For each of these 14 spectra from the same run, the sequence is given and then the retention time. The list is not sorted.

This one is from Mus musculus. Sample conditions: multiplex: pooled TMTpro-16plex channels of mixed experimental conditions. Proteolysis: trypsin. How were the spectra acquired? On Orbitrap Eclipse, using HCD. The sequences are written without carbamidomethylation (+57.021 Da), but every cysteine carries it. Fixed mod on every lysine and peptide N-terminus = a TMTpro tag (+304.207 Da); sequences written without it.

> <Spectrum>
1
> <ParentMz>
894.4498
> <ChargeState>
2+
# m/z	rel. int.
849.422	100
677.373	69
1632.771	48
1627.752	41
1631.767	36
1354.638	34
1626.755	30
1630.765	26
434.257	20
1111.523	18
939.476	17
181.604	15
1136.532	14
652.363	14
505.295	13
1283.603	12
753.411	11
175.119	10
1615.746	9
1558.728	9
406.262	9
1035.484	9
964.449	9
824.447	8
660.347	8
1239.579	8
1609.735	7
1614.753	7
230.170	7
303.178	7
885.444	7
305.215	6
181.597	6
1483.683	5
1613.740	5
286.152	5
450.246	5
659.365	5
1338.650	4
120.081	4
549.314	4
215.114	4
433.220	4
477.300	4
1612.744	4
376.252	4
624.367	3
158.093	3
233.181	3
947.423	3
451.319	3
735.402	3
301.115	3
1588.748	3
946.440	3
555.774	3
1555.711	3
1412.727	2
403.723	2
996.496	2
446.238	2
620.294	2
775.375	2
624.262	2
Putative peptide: EAFTADGDQVFAGR (prob. 0.99)
Matched peaks:
immonium F: 120.081
y1-NH3: 158.093
y1: 175.119
y2-NH3: 215.114
y3-NH3: 286.152
int GDQ: 301.115
y3: 303.178
cleaved tag: 305.215
a1: 406.262
y4-NH3: 433.220
b1: 434.257
int QVFA: 446.238
y4: 450.246
a2: 477.300
b2: 505.295
y5: 549.314
a3: 624.367
b3: 652.363
y6-NH3: 660.347
y6: 677.373
b4-H2O: 735.402
b4: 753.411
y7-NH3: 775.375
b5: 824.447
y8: 849.422
prec-H2O++: 885.444
b6: 939.476
y9-H2O: 946.440
y9-NH3: 947.423
y9: 964.449
b7: 996.496
y10: 1035.484
b8: 1111.523
y11: 1136.532
b9: 1239.579
y12: 1283.603
b10: 1338.650
y13: 1354.638
Elution time: 24.4 minutes

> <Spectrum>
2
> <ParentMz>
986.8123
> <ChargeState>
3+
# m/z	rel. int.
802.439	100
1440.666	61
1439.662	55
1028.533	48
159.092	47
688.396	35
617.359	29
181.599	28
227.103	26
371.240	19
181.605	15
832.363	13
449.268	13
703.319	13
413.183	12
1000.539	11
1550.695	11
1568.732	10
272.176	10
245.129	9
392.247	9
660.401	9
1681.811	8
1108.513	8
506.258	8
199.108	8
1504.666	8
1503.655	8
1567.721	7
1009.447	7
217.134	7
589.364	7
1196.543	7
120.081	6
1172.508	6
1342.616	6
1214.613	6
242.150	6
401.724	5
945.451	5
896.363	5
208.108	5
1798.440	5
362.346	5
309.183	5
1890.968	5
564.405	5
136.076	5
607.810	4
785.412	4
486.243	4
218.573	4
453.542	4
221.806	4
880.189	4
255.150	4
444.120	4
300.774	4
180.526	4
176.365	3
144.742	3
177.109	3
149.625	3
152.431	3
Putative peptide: SGPAANPEWIQPFSYLECGDLM(ox)R (prob. 0.99)
Matched peaks:
immonium F: 120.081
immonium Y: 136.076
immonium W: 159.092
int PE-CO: 199.108
int PF-CO: 217.134
int PE: 227.103
int IQ: 242.150
int PF: 245.129
y3-CH4SO: 371.240
b1: 392.247
int PEW: 413.183
b2: 449.268
a4: 589.364
b4: 617.359
a5: 660.401
b5: 688.396
y6-CH4SO: 703.319
b6-NH3: 785.412
b6: 802.439
y7-CH4SO: 832.363
y7: 896.363
y8-CH4SO: 945.451
a8: 1000.539
y8: 1009.447
b8: 1028.533
y9-CH4SO: 1108.513
y9: 1172.508
b9: 1214.613
y11-CH4SO: 1342.616
y12-CH4SO: 1439.662
y12-CH4SO isotope: 1440.666
y12: 1503.655
y12 isotope: 1504.666
y13-CH4SO: 1567.721
y13-CH4SO isotope: 1568.732
Elution time: 72.9 minutes

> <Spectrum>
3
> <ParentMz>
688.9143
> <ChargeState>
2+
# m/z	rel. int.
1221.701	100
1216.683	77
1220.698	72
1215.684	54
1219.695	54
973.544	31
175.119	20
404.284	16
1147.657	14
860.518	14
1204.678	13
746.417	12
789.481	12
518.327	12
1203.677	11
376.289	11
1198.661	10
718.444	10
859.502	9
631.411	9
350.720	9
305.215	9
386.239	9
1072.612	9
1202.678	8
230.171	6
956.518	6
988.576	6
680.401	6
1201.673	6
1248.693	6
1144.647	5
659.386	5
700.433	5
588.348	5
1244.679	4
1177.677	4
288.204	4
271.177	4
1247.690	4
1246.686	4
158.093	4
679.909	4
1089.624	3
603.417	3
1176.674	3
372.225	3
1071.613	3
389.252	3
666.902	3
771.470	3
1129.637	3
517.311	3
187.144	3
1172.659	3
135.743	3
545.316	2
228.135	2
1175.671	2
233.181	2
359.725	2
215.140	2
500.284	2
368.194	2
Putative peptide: VNLSAAQTLR (prob. 0.99)
Matched peaks:
y1-NH3: 158.093
y1: 175.119
y2-NH3: 271.177
y2: 288.204
cleaved tag: 305.215
y3-NH3: 372.225
a1: 376.289
y3: 389.252
b1: 404.284
y4-NH3: 500.284
y4: 517.311
b2: 518.327
y5: 588.348
a3: 603.417
b3: 631.411
y6: 659.386
prec-H2O++: 679.909
prec-NH3++: 680.401
b4-H2O: 700.433
b4: 718.444
y7: 746.417
b5-H2O: 771.470
b5: 789.481
y8: 859.502
b6: 860.518
y9-NH3: 956.518
y9: 973.544
b7: 988.576
b8-H2O: 1071.613
b8: 1089.624
Elution time: 19.2 minutes

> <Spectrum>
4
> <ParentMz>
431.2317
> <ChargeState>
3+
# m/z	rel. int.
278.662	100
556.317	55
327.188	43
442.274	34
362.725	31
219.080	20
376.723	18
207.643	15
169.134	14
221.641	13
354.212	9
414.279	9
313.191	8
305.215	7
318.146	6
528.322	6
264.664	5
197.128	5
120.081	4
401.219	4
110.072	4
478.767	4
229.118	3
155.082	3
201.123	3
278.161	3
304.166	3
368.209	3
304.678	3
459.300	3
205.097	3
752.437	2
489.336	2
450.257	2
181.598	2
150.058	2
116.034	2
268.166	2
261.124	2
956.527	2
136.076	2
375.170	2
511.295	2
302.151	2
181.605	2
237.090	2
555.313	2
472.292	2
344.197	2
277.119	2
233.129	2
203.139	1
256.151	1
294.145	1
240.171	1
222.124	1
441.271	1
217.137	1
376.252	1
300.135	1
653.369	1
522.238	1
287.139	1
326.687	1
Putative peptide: HNPVFGVMS (prob. 0.99)
Matched peaks:
immonium H: 110.072
immonium F: 120.081
int PV-CO: 169.134
int PV: 197.128
int FG: 205.097
y2-H2O: 219.080
b1++: 221.641
y2: 237.090
b2++: 278.662
int VFG: 304.166
cleaved tag: 305.215
y3-H2O: 318.146
b3++: 327.188
int PVF: 344.197
b4-NH3++: 368.209
y4-H2O: 375.170
b4++: 376.723
int PVFG: 401.219
a1: 414.279
b1: 442.274
b5++: 450.257
b6++: 478.767
y5-H2O: 522.238
a2: 528.322
b2: 556.317
b3: 653.369
b4: 752.437
b6: 956.527
Elution time: 23.1 minutes

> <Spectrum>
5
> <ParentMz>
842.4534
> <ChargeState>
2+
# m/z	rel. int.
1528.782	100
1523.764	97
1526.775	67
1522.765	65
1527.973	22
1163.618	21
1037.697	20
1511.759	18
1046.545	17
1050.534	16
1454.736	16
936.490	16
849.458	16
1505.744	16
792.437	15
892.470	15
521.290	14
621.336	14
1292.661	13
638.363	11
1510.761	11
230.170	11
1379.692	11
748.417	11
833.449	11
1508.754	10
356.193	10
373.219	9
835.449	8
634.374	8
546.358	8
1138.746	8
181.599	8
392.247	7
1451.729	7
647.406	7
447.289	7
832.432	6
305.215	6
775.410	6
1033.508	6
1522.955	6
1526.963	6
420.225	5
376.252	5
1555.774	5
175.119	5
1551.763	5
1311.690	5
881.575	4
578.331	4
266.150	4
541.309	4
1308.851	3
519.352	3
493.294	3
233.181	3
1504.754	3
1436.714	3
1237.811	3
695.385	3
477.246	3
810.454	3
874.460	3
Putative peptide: SELNSGPGPPAPTR (prob. 0.99)
Matched peaks:
y1: 175.119
int PPA: 266.150
cleaved tag: 305.215
y3-NH3: 356.193
y3: 373.219
b1: 392.247
int PGPPA: 420.225
a2: 493.294
b2: 521.290
y5: 541.309
y6-NH3: 621.336
b3: 634.374
y6: 638.363
y7: 695.385
b4: 748.417
y8-NH3: 775.410
y8: 792.437
y9-NH3: 832.432
prec-H2O++: 833.449
b5: 835.449
y9: 849.458
b6-H2O: 874.460
b6: 892.470
y10: 936.490
y11-NH3: 1033.508
b8: 1046.545
y11: 1050.534
y12: 1163.618
y13: 1292.661
b11: 1311.690
Elution time: 7.4 minutes

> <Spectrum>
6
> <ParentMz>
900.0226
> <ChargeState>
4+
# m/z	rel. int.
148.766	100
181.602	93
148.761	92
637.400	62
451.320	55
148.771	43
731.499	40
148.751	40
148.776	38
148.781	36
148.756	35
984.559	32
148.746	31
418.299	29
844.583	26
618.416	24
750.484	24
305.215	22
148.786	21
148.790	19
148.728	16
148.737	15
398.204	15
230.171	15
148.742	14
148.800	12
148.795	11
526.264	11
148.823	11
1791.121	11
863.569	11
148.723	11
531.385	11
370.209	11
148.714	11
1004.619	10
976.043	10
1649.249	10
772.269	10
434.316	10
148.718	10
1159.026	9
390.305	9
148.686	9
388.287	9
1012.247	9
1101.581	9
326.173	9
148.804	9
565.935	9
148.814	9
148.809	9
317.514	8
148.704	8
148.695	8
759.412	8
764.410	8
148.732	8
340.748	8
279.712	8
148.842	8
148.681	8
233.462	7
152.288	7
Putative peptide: ILSLICNNSSEKPTAQQLQILWK (prob. 0.99)
Matched peaks:
cleaved tag: 305.215
int QQL: 370.209
a1: 390.305
int PTAQ: 398.204
b1: 418.299
y1: 451.320
int PTAQQ: 526.264
b2: 531.385
b3: 618.416
y2: 637.400
b4: 731.499
y3: 750.484
b5: 844.583
y4: 863.569
b12-NH3++: 976.043
b12++: 984.559
b6: 1004.619
Elution time: 84.4 minutes

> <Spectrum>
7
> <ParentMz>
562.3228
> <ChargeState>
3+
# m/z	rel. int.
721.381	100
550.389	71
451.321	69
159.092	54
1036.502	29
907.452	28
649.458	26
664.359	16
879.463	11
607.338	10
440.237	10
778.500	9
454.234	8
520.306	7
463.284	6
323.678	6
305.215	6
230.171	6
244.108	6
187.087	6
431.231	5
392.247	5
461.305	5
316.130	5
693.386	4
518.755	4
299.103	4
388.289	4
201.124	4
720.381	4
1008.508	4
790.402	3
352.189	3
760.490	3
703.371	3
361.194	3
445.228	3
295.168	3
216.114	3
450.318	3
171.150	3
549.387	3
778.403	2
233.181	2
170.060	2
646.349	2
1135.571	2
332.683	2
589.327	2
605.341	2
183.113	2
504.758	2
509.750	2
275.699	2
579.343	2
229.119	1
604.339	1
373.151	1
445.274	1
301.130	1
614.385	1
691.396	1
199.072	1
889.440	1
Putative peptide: SAGSGGWEVVK (prob. 0.99)
Matched peaks:
immonium W: 159.092
int EV-CO: 201.124
int GW-CO: 216.114
int EV: 229.119
int GW: 244.108
y2++: 275.699
int GGW: 301.130
cleaved tag: 305.215
int WE: 316.130
int GWE: 373.151
b1: 392.247
b2-H2O: 445.274
y1: 451.321
b2: 463.284
b3: 520.306
y2: 550.389
a4: 579.343
b4-H2O: 589.327
b4: 607.338
b5-H2O: 646.349
y3: 649.458
b5: 664.359
a6: 693.386
b6-H2O: 703.371
b6: 721.381
y4-H2O: 760.490
y4: 778.500
a8: 1008.508
b8: 1036.502
b9: 1135.571
Elution time: 21.9 minutes

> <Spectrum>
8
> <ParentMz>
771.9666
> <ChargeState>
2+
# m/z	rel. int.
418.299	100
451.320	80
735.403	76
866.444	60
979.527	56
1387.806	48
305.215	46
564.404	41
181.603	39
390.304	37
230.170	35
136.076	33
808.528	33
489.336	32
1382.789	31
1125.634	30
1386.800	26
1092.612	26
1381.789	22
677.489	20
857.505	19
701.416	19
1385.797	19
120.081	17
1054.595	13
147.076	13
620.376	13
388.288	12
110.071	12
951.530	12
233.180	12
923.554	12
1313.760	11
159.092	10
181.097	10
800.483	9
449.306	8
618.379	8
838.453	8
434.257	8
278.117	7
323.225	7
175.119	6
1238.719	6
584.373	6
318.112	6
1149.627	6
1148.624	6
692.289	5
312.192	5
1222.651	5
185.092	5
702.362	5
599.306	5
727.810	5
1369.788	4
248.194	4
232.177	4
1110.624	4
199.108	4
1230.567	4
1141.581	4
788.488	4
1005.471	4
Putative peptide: IAMDMILK (prob. 0.99)
Matched peaks:
cleaved tag: 305.215
int AMD: 318.112
a1: 390.304
b1: 418.299
y1: 451.320
b2: 489.336
y2: 564.404
b3: 620.376
y3: 677.489
b4: 735.403
y4: 808.528
a5: 838.453
b5: 866.444
y5: 923.554
a6: 951.530
b6: 979.527
y6: 1054.595
b7: 1092.612
y7: 1125.634
Elution time: 59.6 minutes

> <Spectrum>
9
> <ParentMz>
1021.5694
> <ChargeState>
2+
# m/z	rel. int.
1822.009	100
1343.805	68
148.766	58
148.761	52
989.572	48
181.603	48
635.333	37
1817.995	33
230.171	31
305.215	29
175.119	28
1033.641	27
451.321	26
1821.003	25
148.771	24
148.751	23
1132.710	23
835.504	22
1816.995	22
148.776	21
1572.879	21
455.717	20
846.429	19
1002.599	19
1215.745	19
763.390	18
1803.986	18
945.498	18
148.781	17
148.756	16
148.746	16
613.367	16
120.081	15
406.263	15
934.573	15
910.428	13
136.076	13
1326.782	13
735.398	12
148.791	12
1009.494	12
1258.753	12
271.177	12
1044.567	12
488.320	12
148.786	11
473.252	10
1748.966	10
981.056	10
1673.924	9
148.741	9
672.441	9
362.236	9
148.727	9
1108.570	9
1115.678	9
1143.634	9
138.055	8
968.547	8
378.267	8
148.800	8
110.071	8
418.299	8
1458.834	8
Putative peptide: TNDQM(ox)VVVYLASLIR (prob. 0.99)
Matched peaks:
immonium Y: 136.076
y1: 175.119
y2-NH3: 271.177
cleaved tag: 305.215
a1: 378.267
b1: 406.263
y4: 488.320
b3: 635.333
y6: 672.441
a4: 735.398
b4: 763.390
y7: 835.504
b5-CH4SO: 846.429
b5: 910.428
y8: 934.573
b6-CH4SO: 945.498
prec-CH4SO++: 989.572
b6: 1009.494
y9: 1033.641
b7-CH4SO: 1044.567
b7: 1108.570
y10-NH3: 1115.678
y10: 1132.710
b8-CH4SO: 1143.634
y11-CH4SO: 1215.745
y12-CH4SO: 1343.805
y13-CH4SO: 1458.834
y14-CH4SO: 1572.879
Elution time: 83.6 minutes

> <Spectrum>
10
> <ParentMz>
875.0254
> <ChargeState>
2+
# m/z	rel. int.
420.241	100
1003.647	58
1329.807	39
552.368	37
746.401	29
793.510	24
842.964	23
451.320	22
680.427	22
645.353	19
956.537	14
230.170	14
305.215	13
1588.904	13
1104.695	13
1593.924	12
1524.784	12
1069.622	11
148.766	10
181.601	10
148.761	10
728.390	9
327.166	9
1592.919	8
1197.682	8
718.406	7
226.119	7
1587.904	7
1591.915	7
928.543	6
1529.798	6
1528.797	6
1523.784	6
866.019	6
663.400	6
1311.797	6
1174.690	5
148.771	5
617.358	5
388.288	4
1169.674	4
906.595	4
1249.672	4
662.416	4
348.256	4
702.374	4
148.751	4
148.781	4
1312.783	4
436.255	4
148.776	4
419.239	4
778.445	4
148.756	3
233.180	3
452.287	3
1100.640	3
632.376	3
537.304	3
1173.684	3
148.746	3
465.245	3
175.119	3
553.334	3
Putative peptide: DPQTPILQTK (prob. 0.99)
Matched peaks:
int PQ: 226.119
cleaved tag: 305.215
int PQT: 327.166
b1: 420.241
y1: 451.320
int PILQ: 452.287
int PQTPI: 537.304
y2: 552.368
int PILQT: 553.334
a3: 617.358
b3: 645.353
y3-H2O: 662.416
y3-NH3: 663.400
y3: 680.427
a4: 718.406
b4-H2O: 728.390
b4: 746.401
y4: 793.510
prec-H2O++: 866.019
y5: 906.595
a6: 928.543
b6: 956.537
y6: 1003.647
b7: 1069.622
y7: 1104.695
b8: 1197.682
y9-H2O: 1311.797
y9-NH3: 1312.783
y9: 1329.807
Elution time: 21.6 minutes

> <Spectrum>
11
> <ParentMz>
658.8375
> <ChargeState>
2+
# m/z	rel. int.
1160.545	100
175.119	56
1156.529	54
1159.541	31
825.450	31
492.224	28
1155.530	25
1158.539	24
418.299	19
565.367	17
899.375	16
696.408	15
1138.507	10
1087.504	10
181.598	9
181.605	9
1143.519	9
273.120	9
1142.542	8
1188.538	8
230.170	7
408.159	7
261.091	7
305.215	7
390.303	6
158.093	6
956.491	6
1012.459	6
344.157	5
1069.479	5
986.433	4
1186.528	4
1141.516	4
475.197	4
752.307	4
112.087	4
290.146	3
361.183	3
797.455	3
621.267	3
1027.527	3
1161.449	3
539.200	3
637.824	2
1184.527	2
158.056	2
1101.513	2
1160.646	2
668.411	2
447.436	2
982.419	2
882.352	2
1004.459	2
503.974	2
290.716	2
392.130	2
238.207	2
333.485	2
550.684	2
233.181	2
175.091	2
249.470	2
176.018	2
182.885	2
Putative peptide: LFMEMADR (prob. 0.99)
Matched peaks:
immonium R-NH3: 112.087
y1-NH3: 158.093
y1: 175.119
y2-NH3: 273.120
y2: 290.146
cleaved tag: 305.215
y3-NH3: 344.157
y3: 361.183
a1: 390.303
int MEM: 392.130
int FME: 408.159
b1: 418.299
y4-NH3: 475.197
y4: 492.224
int FMEM: 539.200
b2: 565.367
y5: 621.267
a3: 668.411
b3: 696.408
y6: 752.307
a4: 797.455
b4: 825.450
y7-NH3: 882.352
y7: 899.375
b5: 956.491
b6: 1027.527
Elution time: 39.6 minutes

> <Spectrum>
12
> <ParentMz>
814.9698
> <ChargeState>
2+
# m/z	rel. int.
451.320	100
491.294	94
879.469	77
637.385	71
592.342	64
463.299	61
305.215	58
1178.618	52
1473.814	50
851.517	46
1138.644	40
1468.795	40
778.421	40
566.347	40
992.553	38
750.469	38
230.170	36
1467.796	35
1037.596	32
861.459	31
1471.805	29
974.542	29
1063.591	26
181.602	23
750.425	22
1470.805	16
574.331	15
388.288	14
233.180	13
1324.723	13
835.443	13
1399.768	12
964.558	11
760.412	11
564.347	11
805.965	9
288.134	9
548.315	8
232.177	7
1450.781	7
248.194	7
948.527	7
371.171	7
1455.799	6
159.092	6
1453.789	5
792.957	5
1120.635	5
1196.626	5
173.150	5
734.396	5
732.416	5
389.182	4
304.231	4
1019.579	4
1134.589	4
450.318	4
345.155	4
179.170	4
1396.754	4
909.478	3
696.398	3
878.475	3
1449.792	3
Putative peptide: WTWTIADK (prob. 0.99)
Matched peaks:
immonium W: 159.092
int TW: 288.134
cleaved tag: 305.215
int TWT-H2O: 371.171
int TWT: 389.182
y1: 451.320
a1: 463.299
b1: 491.294
a2: 564.347
y2: 566.347
b2-H2O: 574.331
b2: 592.342
y3: 637.385
a3: 750.425
y4: 750.469
b3-H2O: 760.412
b3: 778.421
prec-H2O++: 805.965
y5: 851.517
b4-H2O: 861.459
b4: 879.469
a5: 964.558
b5-H2O: 974.542
b5: 992.553
y6-H2O: 1019.579
y6: 1037.596
b6: 1063.591
y7-H2O: 1120.635
y7: 1138.644
b7: 1178.618
Elution time: 48.9 minutes

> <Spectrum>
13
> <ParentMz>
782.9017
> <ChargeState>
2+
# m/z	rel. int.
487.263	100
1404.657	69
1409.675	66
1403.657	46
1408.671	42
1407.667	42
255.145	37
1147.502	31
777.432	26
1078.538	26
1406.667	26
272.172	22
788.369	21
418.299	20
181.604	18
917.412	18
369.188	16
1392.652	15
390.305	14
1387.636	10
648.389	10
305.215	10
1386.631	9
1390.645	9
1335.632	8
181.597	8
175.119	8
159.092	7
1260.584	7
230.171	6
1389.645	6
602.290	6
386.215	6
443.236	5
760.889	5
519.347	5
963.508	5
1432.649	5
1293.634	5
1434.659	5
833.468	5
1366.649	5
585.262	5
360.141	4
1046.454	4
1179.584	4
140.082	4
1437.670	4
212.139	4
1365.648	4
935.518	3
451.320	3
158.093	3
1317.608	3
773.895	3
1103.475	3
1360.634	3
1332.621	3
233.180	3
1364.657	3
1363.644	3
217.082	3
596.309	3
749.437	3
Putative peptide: ITEEWDTNPR (prob. 0.99)
Matched peaks:
y1-NH3: 158.093
immonium W: 159.092
y1: 175.119
int DT: 217.082
y2-NH3: 255.145
y2: 272.172
cleaved tag: 305.215
int TEE: 360.141
y3-NH3: 369.188
y3: 386.215
a1: 390.305
b1: 418.299
y4: 487.263
b2: 519.347
y5-NH3: 585.262
y5: 602.290
b3: 648.389
a4: 749.437
prec-H2O++: 773.895
b4: 777.432
y6: 788.369
y7: 917.412
a5: 935.518
b5: 963.508
y8: 1046.454
b6: 1078.538
y9: 1147.502
b7: 1179.584
b8: 1293.634
Elution time: 17.0 minutes

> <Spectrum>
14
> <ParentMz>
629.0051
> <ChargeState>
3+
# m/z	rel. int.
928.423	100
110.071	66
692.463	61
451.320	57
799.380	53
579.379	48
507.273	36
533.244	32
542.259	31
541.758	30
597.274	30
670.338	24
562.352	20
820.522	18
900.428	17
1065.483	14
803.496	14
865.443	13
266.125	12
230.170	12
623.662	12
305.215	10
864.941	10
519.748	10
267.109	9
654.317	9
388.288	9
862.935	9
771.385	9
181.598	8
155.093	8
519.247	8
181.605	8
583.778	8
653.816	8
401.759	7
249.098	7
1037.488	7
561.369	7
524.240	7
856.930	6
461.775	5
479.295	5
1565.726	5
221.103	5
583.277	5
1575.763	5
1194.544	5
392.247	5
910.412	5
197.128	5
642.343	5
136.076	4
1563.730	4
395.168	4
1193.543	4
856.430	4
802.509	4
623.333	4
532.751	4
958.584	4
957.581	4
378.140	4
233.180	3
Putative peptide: SDYEEHQLQK (prob. 0.99)
Matched peaks:
immonium H: 110.071
immonium Y: 136.076
int EH-H2O: 249.098
int HQ: 266.125
int EH: 267.109
cleaved tag: 305.215
b1: 392.247
int EHQ: 395.168
y1: 451.320
y5++: 479.295
b2: 507.273
b6-H2O++: 524.240
b6++: 533.244
y2-H2O: 561.369
y2-NH3: 562.352
y2: 579.379
b7++: 597.274
prec-NH3+++: 623.333
a3: 642.343
b8++: 653.816
b8++ isotope: 654.317
b3: 670.338
y3: 692.463
a4: 771.385
b4: 799.380
y4-H2O: 802.509
y4-NH3: 803.496
y4: 820.522
a5: 900.428
b5-H2O: 910.412
b5: 928.423
y5: 957.581
y5 isotope: 958.584
a6: 1037.488
b6: 1065.483
b7: 1193.543
b7 isotope: 1194.544
Elution time: 6.5 minutes